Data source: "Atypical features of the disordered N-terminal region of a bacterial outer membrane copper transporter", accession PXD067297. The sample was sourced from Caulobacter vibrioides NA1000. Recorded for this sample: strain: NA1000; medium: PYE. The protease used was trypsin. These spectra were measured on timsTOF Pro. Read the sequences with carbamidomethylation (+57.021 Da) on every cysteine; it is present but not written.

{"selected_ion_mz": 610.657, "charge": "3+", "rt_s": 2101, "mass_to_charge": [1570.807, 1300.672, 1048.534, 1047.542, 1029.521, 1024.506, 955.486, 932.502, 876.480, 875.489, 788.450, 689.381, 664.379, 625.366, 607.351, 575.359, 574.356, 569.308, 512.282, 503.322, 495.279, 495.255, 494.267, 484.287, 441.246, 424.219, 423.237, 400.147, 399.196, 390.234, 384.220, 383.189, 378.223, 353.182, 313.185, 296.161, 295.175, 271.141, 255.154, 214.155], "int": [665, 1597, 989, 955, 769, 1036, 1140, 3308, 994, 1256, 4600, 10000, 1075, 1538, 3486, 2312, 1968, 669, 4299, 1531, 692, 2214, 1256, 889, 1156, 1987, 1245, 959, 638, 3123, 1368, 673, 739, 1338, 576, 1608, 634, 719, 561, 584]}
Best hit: QIAGAALGTDGSVDAITAAK [firm]
PTMs: none
Chemical formula: C77H132N22O29
Calculated monoisotopic mass: 1828.9531 Da
Intensity explained: 84%
Bonds covered: 12 of 19
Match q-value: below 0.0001
Taxon: Caulobacter vibrioides
Precursor neutral mass: 1828.949 Da
Explained peaks: 214.155 a2, 271.141 int(AGAA), 295.175 b3-H2O, 296.161 b3-NH3, 313.185 b3, 353.182 b4-NH3, 390.234 y4, 423.237 b5-H2O, 424.219 b5-NH3, 441.246 b5, 484.287 a6, 494.267 b6-H2O, 495.255 b6-NH3, 503.322 y5, 512.282 b6, 574.356 y6, 607.351 b7-H2O, 625.366 b7, 664.379 b8-H2O, 689.381 y7, 788.450 y8, 875.489 y9, 932.502 y10, 955.486 b11, 1024.506 b12-H2O, 1029.521 y11-H2O, 1047.542 y11, 1300.672 y14-H2O, 1570.807 y18-H2O